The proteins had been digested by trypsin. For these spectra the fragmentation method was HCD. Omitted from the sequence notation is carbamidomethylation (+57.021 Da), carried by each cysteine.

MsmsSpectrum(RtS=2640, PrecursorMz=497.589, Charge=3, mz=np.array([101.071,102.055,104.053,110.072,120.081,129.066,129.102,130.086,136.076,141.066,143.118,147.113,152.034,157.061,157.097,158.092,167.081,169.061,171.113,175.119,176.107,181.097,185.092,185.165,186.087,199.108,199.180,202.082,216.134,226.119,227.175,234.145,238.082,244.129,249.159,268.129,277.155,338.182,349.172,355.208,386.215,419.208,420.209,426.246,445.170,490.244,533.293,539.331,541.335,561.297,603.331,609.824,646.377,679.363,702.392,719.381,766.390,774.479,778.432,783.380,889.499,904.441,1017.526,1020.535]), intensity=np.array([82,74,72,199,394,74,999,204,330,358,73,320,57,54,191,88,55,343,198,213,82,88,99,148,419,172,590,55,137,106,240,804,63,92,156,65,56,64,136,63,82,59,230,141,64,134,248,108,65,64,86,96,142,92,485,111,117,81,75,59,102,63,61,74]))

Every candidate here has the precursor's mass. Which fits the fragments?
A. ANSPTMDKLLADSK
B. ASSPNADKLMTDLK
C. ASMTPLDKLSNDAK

A (ANSPTMDKLLADSK).

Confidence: 99%
Peak identities:
| m/z | ion |
|---|---|
| 129.10 | y1-H2O |
| 234.15 | y2 |
| 186.09 | b2 |
| 169.06 | b2-NH3 |
| 147.11 | y1 |
| 533.29 | y5 |
| 420.21 | y4 |
| 130.09 | y1-NH3 |
| 646.38 | y6 |
| 216.13 | y2-H2O |
| 349.17 | y3 |
| 889.50 | y8 |
| 609.82 | y11++ |
| 158.09 | a2 |
| 774.48 | y7 |
| 1020.54 | y9 |
| 104.05 | immonium M |
| 561.30 | y10++ |